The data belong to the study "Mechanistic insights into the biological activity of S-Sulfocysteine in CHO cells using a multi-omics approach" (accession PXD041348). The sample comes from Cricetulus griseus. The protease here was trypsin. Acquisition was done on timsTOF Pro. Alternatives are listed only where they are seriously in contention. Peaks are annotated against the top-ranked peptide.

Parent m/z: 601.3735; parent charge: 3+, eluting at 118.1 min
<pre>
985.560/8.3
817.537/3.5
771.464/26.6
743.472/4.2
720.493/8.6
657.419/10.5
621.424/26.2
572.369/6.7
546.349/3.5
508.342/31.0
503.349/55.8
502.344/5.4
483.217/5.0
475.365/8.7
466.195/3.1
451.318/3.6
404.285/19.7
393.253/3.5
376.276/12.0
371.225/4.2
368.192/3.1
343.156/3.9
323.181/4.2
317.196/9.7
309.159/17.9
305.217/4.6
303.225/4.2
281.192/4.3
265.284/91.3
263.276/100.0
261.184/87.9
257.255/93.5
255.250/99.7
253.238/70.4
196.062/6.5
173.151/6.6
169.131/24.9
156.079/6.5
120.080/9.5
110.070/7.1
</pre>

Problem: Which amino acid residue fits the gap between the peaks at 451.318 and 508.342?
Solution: A residue mass of 57.021, that of glycine (G), matches the observed gap of 57.024.

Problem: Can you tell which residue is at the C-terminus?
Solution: Residue: lysine (K).

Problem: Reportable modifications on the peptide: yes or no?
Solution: Yes; a TMTpro tag on the N-terminus and a TMTpro tag on K12.

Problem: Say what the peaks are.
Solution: 451.318 y1 +K[TMTpro], 508.342 y2 +G, 621.424 y3 +L, 720.493 y4 +V, 817.537 y5 +P, 404.285 b1 +[TMTpro]-V, 503.349 b2 +V, 657.419 b4 +PG, 771.464 b5 +N, 985.560 b7 +VD, 743.472 a5, 368.192 internal VPGN, 483.217 internal PGNVD

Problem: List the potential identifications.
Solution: {"[TMTpro]-VVPGNVDPVLGK[TMTpro]": "almost certain"}

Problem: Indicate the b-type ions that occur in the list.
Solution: b1, b2, b4, b5 and b7.

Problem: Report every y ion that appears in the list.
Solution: y1, y2, y3, y4 and y5.